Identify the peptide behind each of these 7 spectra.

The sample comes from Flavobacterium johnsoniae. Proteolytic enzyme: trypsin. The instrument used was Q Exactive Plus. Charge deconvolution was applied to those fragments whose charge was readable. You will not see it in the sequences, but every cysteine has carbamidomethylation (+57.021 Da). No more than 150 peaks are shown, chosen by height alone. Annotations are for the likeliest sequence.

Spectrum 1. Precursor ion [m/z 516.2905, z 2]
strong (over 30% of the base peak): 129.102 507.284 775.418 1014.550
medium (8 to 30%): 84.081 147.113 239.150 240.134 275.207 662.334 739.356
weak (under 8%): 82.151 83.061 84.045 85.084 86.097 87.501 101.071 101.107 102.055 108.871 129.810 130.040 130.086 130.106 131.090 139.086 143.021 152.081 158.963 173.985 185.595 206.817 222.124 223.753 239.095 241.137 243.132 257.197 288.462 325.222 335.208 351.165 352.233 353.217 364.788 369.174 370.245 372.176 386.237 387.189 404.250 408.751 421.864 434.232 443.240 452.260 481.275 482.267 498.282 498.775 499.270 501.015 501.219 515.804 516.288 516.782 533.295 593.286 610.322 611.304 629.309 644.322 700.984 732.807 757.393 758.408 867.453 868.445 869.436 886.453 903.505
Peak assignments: 84.045 immonium E-H2O, 84.081 immonium K-NH3, 85.084 immonium K-NH3+i, 86.097 immonium L/I, 101.071 a1, 101.107 immonium K, 102.055 immonium E, 129.102 y1-H2O, 130.086 y1-NH3, 131.090 y1-NH3+i, 147.113 y1, 239.150 b2-H2O, 240.134 b2-NH3, 241.137 b2-NH3+i, 243.132 internal IE, 257.197 y2-H2O, 275.207 y2, 352.233 b3-H2O, 353.217 b3-NH3, 369.174 internal EEK-H2O, 370.245 b3, 372.176 internal IEE, 386.237 y3-H2O, 387.189 internal EEK, 404.250 y3, 434.232 b7-H2O^2, 443.240 b7^2, 452.260 y7^2, 481.275 b4-H2O, 501.219 internal IEEE, 507.284 precursor-H2O^2, 516.288 precursor^2, 533.295 y4, 610.322 b5-H2O, 611.304 b5-NH3, 644.322 y5-H2O, 662.334 y5, 739.356 b6-H2O, 775.418 y6, 867.453 b7-H2O, 868.445 b7-NH3, 903.505 y7
Interpretation: QKIEEEKK
Estimated probability: 99%
Bonds covered: 7 of 7

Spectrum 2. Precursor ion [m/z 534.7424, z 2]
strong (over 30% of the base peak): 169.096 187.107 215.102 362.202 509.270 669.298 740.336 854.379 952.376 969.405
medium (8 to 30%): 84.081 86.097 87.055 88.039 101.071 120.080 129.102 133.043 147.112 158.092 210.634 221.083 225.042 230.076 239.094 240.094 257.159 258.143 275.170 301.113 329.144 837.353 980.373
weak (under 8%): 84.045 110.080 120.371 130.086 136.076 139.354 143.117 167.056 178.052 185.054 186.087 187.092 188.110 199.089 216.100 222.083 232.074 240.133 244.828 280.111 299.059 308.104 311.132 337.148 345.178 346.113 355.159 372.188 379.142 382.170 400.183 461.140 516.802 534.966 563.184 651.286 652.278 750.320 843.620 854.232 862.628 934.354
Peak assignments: 84.045 immonium Q-NH3, 84.081 immonium K-NH3, 87.055 immonium N, 88.039 immonium D, 101.071 immonium Q, 120.080 immonium F, 129.102 y1-H2O, 130.086 y1-NH3, 133.043 immonium C(cam), 147.112 y1, 158.092 internal NA-CO, 186.087 internal NA, 187.107 a2, 188.110 a2+i, 215.102 b2, 230.076 internal DN, 232.074 internal AC, 257.159 y2-H2O, 258.143 y2-NH3, 275.170 y2, 280.111 internal CF-CO, 301.113 internal DNA, 308.104 internal CF, 311.132 b3-H2O, 329.144 b3, 345.178 y3-NH3, 362.202 y3, 372.188 a4, 379.142 internal ACF, 382.170 b4-H2O, 400.183 b4, 461.140 internal DNAC, 509.270 y4, 651.286 y5-H2O, 652.278 y5-NH3, 669.298 y5, 740.336 y6, 837.353 y7-NH3, 854.379 y7, 952.376 y8-NH3, 969.405 y8
Interpretation: VDNACFSQK
Estimated probability: 99%
Bonds covered: 8 of 8 | Protein: Uncharacterized protein (SAMN05444388_11568, A0A1M5V0J2)

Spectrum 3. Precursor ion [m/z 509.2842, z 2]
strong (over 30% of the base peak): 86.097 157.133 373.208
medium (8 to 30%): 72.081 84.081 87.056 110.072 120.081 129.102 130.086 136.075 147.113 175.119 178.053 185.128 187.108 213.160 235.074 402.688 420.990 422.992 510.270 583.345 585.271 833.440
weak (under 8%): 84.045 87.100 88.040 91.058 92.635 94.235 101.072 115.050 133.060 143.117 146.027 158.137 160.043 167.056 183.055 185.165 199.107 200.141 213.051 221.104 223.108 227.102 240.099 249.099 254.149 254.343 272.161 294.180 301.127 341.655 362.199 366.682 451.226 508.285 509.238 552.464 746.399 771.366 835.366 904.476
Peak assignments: 84.045 immonium E-H2O, 84.081 immonium K-NH3, 86.097 immonium L/I, 87.100 immonium L/I+i, 129.102 y1-H2O, 130.086 y1-NH3, 136.075 immonium Y, 147.113 y1, 157.133 a2, 158.137 a2+i, 185.128 b2, 199.107 internal PE-CO, 227.102 internal PE, 254.149 b3-H2O, 272.161 b3, 373.208 y3, 583.345 y5, 833.440 y7, 904.476 y8
Interpretation: IASYPIPEK
Estimated probability: 99%
Bonds covered: 6 of 8 | Protein: Lipoprotein (SAMN05444388_108132, A0A1M5RFH9)

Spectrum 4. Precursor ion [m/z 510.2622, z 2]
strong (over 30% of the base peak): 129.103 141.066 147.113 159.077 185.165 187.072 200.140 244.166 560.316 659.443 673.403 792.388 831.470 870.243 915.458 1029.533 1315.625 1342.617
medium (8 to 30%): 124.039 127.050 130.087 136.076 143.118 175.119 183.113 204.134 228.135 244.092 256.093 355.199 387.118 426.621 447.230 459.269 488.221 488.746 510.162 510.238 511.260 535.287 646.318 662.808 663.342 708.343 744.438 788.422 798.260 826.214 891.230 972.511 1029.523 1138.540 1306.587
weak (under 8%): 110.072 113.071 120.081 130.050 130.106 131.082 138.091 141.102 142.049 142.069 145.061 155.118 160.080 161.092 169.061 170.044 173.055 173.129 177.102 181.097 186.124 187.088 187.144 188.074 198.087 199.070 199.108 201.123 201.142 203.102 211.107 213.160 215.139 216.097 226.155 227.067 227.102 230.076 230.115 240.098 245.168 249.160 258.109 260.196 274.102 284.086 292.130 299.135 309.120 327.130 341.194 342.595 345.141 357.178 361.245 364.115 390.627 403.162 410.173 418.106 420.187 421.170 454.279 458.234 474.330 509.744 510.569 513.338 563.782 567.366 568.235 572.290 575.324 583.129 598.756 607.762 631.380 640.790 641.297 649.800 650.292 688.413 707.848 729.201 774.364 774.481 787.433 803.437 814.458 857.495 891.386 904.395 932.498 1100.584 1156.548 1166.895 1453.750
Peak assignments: 129.103 y1-H2O, 130.087 y1-NH3, 130.106 y1-H2O+i, 136.076 immonium Y, 147.113 y1, 200.140 a2, 201.142 a2+i, 211.107 b2-NH3, 226.155 y2-H2O, 228.135 b2, 244.166 y2, 245.168 y2+i, 355.199 y3-NH3, 357.178 b3, 403.162 internal EQY-H2O, 420.187 internal QYQ, 421.170 internal EQY, 535.287 y4, 646.318 y5-NH3, 663.342 y5, 792.388 y6
Interpretation: NLEQYQPK
Estimated probability: 98%
Bonds covered: 5 of 7 | Protein: Zinc carboxypeptidase (SAMN05444388_10422, A0A1M5M340)

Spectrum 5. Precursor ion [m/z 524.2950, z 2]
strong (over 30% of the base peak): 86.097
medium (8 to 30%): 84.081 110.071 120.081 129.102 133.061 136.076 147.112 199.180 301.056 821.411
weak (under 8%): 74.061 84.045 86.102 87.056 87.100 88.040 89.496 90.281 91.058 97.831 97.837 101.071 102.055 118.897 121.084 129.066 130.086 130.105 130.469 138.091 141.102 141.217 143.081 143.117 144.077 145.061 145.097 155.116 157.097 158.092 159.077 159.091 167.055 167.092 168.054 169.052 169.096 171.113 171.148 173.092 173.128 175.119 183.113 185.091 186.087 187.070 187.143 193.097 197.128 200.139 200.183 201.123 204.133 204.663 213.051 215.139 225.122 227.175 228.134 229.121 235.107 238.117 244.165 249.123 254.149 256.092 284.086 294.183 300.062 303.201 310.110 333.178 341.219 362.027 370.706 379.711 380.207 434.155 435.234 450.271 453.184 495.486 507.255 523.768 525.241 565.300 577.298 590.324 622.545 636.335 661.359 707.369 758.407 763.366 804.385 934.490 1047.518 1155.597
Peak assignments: 84.081 immonium K-NH3, 86.097 immonium L/I, 87.056 immonium N, 87.100 immonium L/I+i, 88.040 immonium D, 120.081 immonium F, 121.084 immonium F+i, 129.102 y1-H2O, 130.086 y1-NH3, 130.105 y1-H2O+i, 143.081 internal AA, 147.112 y1, 157.097 internal GV, 158.092 internal NA-CO, 159.077 internal AD-CO, 186.087 internal NA, 187.070 internal AD, 199.180 a2, 200.139 internal IN-CO, 200.183 a2+i, 227.175 b2, 228.134 internal IN, 303.201 y3, 341.219 b3, 450.271 y4, 565.300 y5, 636.335 y6, 707.369 y7, 804.385 y8-NH3, 821.411 y8, 934.490 y9
Interpretation: IINAADFGVK
Estimated probability: 99%
Bonds covered: 8 of 9 | Protein: Pectate lyase superfamily protein domain-containing protein (SAMN05444388_11268, A0A1M5TWR4)

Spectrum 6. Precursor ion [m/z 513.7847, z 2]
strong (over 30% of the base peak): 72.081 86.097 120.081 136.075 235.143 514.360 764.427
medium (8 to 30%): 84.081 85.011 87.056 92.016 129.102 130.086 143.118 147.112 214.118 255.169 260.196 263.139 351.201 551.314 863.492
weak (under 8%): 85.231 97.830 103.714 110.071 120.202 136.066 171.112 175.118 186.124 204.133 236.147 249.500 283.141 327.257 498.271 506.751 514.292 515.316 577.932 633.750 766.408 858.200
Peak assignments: 72.081 immonium V, 84.081 immonium K-NH3, 86.097 immonium L/I, 87.056 immonium N, 120.081 immonium F, 129.102 y1-H2O, 130.086 y1-NH3, 136.075 immonium Y, 147.112 y1, 186.124 y2-H2O, 204.133 y2, 214.118 internal VN, 235.143 a2, 236.147 a2+i, 263.139 b2, 351.201 y3, 551.314 y5, 764.427 y7, 863.492 y8
Interpretation: YVNVSLFGK
Estimated probability: 99%
Bonds covered: 6 of 8

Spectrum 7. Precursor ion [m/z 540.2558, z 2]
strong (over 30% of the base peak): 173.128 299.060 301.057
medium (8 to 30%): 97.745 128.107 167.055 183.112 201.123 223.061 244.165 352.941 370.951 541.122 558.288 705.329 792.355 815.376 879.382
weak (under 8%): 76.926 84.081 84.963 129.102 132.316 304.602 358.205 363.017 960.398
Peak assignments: 84.081 immonium K-NH3, 129.102 y1-H2O, 173.128 a2, 183.112 b2-H2O, 201.123 b2, 244.165 y2, 358.205 y3, 558.288 y5, 705.329 y6, 792.355 y7, 879.382 y8
Interpretation: VTSSM[Oxidation]AENPK
Estimated probability: 99%
Bonds covered: 6 of 9